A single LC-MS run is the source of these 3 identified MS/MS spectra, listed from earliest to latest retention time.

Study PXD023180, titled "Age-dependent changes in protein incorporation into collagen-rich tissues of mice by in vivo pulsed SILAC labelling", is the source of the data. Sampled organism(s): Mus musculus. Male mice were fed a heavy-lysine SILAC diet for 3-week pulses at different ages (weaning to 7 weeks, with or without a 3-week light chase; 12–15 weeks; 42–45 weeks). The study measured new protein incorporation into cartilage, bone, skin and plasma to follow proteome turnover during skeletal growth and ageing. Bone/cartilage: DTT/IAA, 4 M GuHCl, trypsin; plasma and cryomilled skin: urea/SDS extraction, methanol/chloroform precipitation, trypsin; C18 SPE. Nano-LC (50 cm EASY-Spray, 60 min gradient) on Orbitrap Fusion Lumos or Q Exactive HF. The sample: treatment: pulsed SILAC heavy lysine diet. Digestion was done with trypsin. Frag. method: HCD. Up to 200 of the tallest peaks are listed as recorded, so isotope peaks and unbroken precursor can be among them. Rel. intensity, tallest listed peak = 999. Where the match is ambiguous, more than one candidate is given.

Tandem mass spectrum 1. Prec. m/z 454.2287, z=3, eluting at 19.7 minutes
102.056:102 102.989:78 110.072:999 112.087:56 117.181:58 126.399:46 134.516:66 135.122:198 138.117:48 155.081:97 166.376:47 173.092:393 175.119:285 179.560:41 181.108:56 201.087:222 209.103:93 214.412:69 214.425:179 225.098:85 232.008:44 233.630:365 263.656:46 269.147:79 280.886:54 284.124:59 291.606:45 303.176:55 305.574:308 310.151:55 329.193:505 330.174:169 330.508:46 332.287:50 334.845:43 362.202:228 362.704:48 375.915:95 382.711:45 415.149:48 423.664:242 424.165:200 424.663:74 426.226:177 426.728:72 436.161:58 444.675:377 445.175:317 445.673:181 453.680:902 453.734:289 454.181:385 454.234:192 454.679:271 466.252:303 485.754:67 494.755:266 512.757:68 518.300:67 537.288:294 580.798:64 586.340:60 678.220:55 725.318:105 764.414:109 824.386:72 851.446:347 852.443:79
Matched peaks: 175.119 y1, 329.193 y3, 466.252 y4, 233.630 y4^2, 537.288 y5, 269.147 y5^2, 764.414 y8, 382.711 y8^2, 851.446 y9, 426.226 y9^2, 494.755 y10^2, 580.798 y12^2, 201.087 b2, 725.318 b8, 824.386 b9, 485.754 y10-H2O^2, 284.124 b3-H2O, 173.092 a2, 155.081 internal-GP, 181.108 internal-AH-CO, 209.103 internal-AH, 225.098 internal-HS, 310.151 internal-TAH, 102.056 E immonium, 110.072 H immonium, 112.087 R-NH3 immonium, 426.728 y9^2 isotope, 852.443 y9 isotope
Proposed peptide: AETAHSGAVAHGPR
Confidence in the match: 99%
Modified residues: none | Intensity explained: 48% | Cleavages seen: 9 of 13 | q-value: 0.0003

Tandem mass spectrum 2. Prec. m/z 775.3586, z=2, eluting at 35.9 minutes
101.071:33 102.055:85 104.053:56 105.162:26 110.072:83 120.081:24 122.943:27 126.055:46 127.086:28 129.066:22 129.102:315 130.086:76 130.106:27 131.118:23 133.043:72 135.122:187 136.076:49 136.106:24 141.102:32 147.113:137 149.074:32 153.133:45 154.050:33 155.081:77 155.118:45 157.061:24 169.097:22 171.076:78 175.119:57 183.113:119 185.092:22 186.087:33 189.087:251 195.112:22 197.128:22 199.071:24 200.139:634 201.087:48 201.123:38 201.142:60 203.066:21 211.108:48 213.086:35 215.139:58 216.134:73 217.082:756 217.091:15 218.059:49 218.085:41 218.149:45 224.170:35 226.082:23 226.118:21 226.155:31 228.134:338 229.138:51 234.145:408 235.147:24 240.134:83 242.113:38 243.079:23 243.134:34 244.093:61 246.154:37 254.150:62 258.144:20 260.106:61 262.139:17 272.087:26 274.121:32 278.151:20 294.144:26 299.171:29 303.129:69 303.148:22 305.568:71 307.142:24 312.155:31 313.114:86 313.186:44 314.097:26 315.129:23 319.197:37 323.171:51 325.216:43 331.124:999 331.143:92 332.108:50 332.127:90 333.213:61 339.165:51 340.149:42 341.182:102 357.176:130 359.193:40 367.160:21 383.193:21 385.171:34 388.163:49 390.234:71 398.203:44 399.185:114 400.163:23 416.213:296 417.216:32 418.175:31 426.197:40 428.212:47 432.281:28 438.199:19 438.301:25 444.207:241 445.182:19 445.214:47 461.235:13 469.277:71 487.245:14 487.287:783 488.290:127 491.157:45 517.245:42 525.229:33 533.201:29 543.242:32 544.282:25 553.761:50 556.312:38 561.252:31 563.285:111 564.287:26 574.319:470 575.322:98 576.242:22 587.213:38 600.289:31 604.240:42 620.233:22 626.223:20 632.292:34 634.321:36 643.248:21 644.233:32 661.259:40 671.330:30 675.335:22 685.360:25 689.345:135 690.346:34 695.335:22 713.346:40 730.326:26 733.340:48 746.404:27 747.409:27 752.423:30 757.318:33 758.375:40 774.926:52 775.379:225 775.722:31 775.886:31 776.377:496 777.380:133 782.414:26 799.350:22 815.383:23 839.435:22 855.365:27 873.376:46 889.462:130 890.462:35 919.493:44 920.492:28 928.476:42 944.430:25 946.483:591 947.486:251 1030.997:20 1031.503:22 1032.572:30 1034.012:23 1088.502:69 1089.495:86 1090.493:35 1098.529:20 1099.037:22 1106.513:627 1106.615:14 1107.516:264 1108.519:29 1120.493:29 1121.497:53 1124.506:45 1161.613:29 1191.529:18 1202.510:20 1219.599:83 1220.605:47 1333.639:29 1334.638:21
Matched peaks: 147.113 y1, 234.145 y2, 333.213 y3, 390.234 y4, 487.287 y5, 574.319 y6, 689.345 y7, 889.462 y9, 946.483 y10, 1106.513 y11, 553.761 y11^2, 1219.599 y12, 1333.639 y13, 217.082 b2, 331.124 b3, 444.207 b4, 604.240 b5, 661.259 b6, 129.102 y1-H2O, 130.086 y1-NH3, 216.134 y2-H2O, 469.277 y5-H2O, 556.312 y6-H2O, 671.330 y7-H2O, 928.476 y10-H2O, 1088.502 y11-H2O, 1089.495 y11-NH3, 199.071 b2-H2O, 313.114 b3-H2O, 314.097 b3-NH3, 426.197 b4-H2O, 587.213 b5-NH3, 643.248 b6-H2O, 644.233 b6-NH3, 757.318 b7-NH3, 189.087 a2, 303.129 a3, 416.213 a4, 576.242 a5, 127.086 internal-PG-CO, 155.081 internal-PG, 183.113 internal-LS-H2O, 185.092 internal-SP, 200.139 internal-NI-CO, 201.123 internal-LS, 203.066 internal-SD, 218.059 internal-C(cam)G, 226.082 internal-EN-H2O, 228.134 internal-NI, 240.134 internal-GLS-H2O, 242.113 internal-SPG, 244.093 internal-EN, 254.150 internal-PGV, 258.144 internal-GLS, 274.121 internal-IC(cam), 331.143 internal-IC(cam)G, 339.165 internal-ENI-H2O, 341.182 internal-SPGV, 357.176 internal-ENI, 388.163 internal-NIC(cam), 418.175 internal-C(cam)GLS, 102.055 E immonium, 133.043 C(cam) immonium, 130.106 y1-H2O isotope, 201.142 internal-NI-CO isotope, 218.085 b2 isotope, 229.138 internal-NI isotope, 235.147 y2 isotope, 332.127 b3 isotope, 417.216 a4 isotope, 445.214 b4 isotope, 488.290 y5 isotope, 575.322 y6 isotope, 690.346 y7 isotope, 890.462 y9 isotope, 947.486 y10 isotope, 1090.493 y11-NH3 isotope, 1107.516 y11 isotope, 1108.519 y11 2nd isotope, 1220.605 y12 isotope, 1334.638 y13 isotope
Proposed peptide: SENIC(cam)GLSDSPGVSK
Confidence in the match: 99%
Modified residues: carbamidomethylation on C5 | Intensity explained: 69% | Cleavages seen: 12 of 14 | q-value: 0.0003

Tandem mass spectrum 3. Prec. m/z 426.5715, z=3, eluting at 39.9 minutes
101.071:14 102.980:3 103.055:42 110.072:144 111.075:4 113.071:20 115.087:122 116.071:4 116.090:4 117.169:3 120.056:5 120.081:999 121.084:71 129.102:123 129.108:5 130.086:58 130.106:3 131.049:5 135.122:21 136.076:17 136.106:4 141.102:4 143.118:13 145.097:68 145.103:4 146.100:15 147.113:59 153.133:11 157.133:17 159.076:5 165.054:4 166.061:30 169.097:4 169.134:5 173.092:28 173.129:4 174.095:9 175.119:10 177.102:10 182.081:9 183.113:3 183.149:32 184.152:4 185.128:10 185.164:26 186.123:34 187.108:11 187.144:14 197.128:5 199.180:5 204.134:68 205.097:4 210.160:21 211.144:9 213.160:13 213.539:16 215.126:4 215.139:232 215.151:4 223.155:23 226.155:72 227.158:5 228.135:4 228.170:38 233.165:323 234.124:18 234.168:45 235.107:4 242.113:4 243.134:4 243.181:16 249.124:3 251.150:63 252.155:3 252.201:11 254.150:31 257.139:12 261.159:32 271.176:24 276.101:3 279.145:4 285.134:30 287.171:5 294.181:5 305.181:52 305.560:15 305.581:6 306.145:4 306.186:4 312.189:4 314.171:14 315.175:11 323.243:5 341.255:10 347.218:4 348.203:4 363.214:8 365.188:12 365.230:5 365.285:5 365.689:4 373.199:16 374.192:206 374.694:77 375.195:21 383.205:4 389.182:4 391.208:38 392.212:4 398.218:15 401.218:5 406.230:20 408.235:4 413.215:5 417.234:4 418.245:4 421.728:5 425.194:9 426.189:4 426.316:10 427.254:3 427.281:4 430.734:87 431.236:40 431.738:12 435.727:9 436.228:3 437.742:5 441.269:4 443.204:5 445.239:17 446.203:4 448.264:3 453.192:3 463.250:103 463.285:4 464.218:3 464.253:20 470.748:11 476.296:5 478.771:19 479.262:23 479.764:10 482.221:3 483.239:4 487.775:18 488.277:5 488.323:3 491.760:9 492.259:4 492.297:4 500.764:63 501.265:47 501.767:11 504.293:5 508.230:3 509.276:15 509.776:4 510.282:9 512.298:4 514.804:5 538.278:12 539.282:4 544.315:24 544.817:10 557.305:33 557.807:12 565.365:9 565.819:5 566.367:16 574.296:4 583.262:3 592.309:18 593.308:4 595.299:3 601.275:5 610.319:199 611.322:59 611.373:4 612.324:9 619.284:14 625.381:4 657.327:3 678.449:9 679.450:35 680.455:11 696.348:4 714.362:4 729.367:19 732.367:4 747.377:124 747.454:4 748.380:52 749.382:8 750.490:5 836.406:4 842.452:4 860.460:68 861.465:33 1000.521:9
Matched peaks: 147.113 y1, 204.134 y2, 305.181 y3, 406.230 y4, 463.250 y5, 610.319 y6, 747.377 y7, 374.192 y7^2, 860.460 y8, 430.734 y8^2, 509.276 y9^2, 565.819 y10^2, 261.159 b2, 418.245 b3, 408.235 b6^2, 129.102 y1-H2O, 130.086 y1-NH3, 186.123 y2-H2O, 187.108 y2-NH3, 287.171 y3-H2O, 445.239 y5-H2O, 592.309 y6-H2O, 729.367 y7-H2O, 365.188 y7-H2O^2, 842.452 y8-H2O, 421.728 y8-H2O^2, 1000.521 y9-NH3, 500.764 y9-NH3^2, 401.218 b3-NH3, 233.165 a2, 159.076 internal-GT, 177.102 internal-FG-CO, 205.097 internal-FG, 223.155 internal-IH-CO, 243.181 internal-IR(cit)-CO, 251.150 internal-IH, 257.139 internal-HF-CO, 271.176 internal-IR(cit), 285.134 internal-HF, 306.145 internal-FGT, 398.218 internal-IHF, 443.204 internal-HFGT, 110.072 H immonium, 120.081 F immonium, 111.075 H immonium isotope, 121.084 F immonium isotope, 130.106 y1-H2O isotope, 234.168 a2 isotope, 252.155 internal-IH isotope, 365.689 y7-H2O^2 isotope, 374.694 y7^2 isotope, 375.195 y7^2 2nd isotope, 431.236 y8^2 isotope, 431.738 y8^2 2nd isotope, 464.253 y5 isotope, 501.265 y9-NH3^2 isotope, 501.767 y9-NH3^2 2nd isotope, 509.776 y9^2 isotope, 593.308 y6-H2O isotope, 611.322 y6 isotope, 612.324 y6 2nd isotope, 748.380 y7 isotope, 749.382 y7 2nd isotope, 861.465 y8 isotope
Proposed peptide: FIR(cit)IHFGTTGK
Confidence in the match: 90%
Modified residues: citrullination on R3 | Intensity explained: 68% | Cleavages seen: 10 of 10 | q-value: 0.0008